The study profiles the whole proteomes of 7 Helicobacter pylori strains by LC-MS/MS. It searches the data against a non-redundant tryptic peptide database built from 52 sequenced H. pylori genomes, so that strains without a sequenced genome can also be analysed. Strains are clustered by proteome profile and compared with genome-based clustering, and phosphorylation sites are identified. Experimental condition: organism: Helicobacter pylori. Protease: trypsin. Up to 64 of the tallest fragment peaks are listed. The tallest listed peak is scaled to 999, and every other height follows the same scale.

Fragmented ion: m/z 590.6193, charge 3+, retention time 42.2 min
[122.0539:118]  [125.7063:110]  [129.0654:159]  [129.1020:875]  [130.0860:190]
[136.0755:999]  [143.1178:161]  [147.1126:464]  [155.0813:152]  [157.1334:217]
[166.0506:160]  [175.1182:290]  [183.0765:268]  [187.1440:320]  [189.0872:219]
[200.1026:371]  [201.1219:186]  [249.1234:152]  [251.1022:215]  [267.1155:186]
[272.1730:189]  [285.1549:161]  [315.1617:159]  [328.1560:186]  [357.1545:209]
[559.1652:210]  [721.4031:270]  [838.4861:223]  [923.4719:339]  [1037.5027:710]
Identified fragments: 147.1126 [y1+ +K]; 721.4031 [y6+]; 923.4719 [y8+ +SD]; 1037.5027 [y9+ +N]; 200.1026 [b2+ +AQ]; 129.1020 [y1-H2O+]; 130.0860 [y1-NH3+]; 183.0765 [b2-NH3+]
Ranked matches:
  AQGDFTINSDDRVFGK	90%
Elemental formula: C76H116N22O27
Mass error: -1.1 ppm
Matched intensity: 41%
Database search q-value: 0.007
Measured neutral mass: 1768.836 Da
Order taken from the database: A1-Q2, G3-I7, S9-D10, D11-G15